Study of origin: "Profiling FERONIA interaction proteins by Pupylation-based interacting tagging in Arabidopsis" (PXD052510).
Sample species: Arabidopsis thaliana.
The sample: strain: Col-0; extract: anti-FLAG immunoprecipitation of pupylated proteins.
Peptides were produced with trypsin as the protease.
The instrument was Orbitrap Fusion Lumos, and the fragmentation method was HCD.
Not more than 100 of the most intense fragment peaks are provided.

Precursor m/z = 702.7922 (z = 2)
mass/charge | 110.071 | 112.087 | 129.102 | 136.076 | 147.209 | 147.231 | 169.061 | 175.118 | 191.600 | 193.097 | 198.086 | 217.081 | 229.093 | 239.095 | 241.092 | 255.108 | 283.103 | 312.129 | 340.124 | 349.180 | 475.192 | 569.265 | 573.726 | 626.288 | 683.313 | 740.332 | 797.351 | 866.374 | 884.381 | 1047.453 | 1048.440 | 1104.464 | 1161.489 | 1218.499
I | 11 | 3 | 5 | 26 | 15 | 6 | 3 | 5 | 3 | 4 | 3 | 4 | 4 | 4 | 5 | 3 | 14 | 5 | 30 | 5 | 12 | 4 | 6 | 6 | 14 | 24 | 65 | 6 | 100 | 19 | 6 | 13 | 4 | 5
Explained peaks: 175.12 (y1), 349.18 (y3), 569.27 (y5), 626.29 (y6), 683.31 (y7), 740.33 (y8), 797.35 (y9), 884.38 (y10), 1047.45 (y11), 1104.46 (y12), 1161.49 (y13), 1218.50 (y14), 866.37 (y10-H2O), 169.06 (b2-H2O), 283.10 (b4-H2O), 340.12 (b5-H2O), 229.09 (internal GGGG), 112.09 (imm. R-NH3), 136.08 (imm. Y)
What it could be: {"EGGGGYSGGGGGYSSR": "99%"}
Elemental formula: C56H81N19O24 | Theoretical neutral mass: 1403.5702 Da | Precursor mass error: -0.2 ppm | Bonds covered: 12 of 15 | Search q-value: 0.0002 | Neutral mass: 1403.570 Da | Residues the ladder does not order: E1-G2, G12-Y13